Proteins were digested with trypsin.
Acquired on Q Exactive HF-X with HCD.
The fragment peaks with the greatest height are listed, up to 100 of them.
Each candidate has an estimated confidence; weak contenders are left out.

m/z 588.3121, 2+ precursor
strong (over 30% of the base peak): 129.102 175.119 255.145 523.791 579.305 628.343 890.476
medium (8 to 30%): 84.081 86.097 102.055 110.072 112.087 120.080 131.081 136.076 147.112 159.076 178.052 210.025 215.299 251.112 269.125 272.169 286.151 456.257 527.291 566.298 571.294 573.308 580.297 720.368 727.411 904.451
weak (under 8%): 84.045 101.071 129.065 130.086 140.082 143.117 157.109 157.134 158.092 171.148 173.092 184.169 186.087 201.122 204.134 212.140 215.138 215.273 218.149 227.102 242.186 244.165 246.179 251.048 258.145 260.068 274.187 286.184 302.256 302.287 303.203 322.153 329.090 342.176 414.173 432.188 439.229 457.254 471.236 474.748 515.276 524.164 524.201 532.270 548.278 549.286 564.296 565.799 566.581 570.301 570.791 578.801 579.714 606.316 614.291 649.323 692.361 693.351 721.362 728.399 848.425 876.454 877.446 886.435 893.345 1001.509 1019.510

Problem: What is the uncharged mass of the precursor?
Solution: The neutral mass is 1174.610 Da, from (m/z − 1.00728) × 2.

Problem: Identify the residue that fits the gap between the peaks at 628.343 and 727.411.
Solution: It works out to 99.068, which fits valine (V) (residue mass 99.068).

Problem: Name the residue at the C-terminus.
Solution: R, that is, arginine.

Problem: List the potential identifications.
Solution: {"ERYVTAPSPR": "99%"}

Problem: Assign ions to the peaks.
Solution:
523.791: y9 2+
579.305: p-H2O 2+
255.145: y2-NH3
175.119: y1
628.343: y6
890.476: y8
269.125: b2-NH3
904.451: b8
456.257: y4
286.151: b2
720.368: b6
136.076: immonium Y
727.411: y7
527.291: y5
112.087: immonium R-NH3
102.055: a1
272.169: y2
876.454: a8
158.092: y1-NH3
432.188: b3-NH3
515.276: y9-NH3 2+
886.435: b8-H2O
649.323: b5
84.045: immonium E-H2O
439.229: y4-NH3
201.122: int. VT
548.278: b4
1001.509: b9
157.109: y1-H2O
342.176: y3-NH3
173.092: int. TA